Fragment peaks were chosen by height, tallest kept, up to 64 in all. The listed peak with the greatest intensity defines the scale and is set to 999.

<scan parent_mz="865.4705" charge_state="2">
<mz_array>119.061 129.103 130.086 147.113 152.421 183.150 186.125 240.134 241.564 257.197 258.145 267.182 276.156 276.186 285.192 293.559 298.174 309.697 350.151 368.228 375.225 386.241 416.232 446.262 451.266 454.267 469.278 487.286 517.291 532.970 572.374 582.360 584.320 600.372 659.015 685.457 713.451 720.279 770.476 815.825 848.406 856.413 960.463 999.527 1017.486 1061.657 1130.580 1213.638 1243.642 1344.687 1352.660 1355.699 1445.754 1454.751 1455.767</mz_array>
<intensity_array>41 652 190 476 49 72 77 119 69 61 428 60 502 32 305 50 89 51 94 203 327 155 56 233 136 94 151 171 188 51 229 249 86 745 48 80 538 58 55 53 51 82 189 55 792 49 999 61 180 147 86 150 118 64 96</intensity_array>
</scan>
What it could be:
- KGVTTIIGGGDS[Formyl]VAAVEK (85%)
PTMs: formylation on S12 | Chemical formula: C74H128N20O27 | Monoisotopic mass: 1728.9258 Da | Precursor mass error: +0.4 ppm | Bond coverage: 13 of 17 | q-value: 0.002 | Neutral mass: 1728.926 Da | Stretches of unproven order: K1-G2, G9-D11, S12-V13
Explained peaks:
| m/z | ion |
|---|---|
| 147.113 | y1 |
| 276.156 | y2 |
| 375.225 | y3 |
| 446.262 | y4 |
| 517.291 | y5 |
| 960.463 | y10 |
| 1017.486 | y11 |
| 1130.580 | y12 |
| 1243.642 | y13 |
| 1344.687 | y14 |
| 1445.754 | y15 |
| 186.125 | b2 |
| 285.192 | b3 |
| 386.241 | b4 |
| 487.286 | b5 |
| 600.372 | b6 |
| 713.451 | b7 |
| 770.476 | b8 |
| 999.527 | b11 |
| 1213.638 | b13 |
| 1355.699 | b15 |
| 129.103 | y1-H2O |
| 130.086 | y1-NH3 |
| 258.145 | y2-H2O |
| 267.182 | b3-H2O |
| 368.228 | b4-H2O |
| 469.278 | b5-H2O |
| 582.360 | b6-H2O |
| 257.197 | a3 |
| 572.374 | a6 |
| 685.457 | a7 |

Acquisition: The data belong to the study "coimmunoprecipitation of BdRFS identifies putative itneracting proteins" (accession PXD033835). The sample comes from Brachypodium distachyon. Co-IP eluates run briefly on 12.5% SDS-PAGE, excised as single band, reduced, alkylated, in-gel trypsin digested; nanoLC on C18 PepMap 25 cm, 30 min gradient; Q Exactive HF-X top-15 DDA with HCD. Sample conditions: material: leaf; health: healthy; extract: co-immunoprecipitation eluate, in-gel trypsin digest. The peptides come from proteins digested with trypsin. Where isotope peaks gave a fragment's charge, it was converted to its singly charged m/z.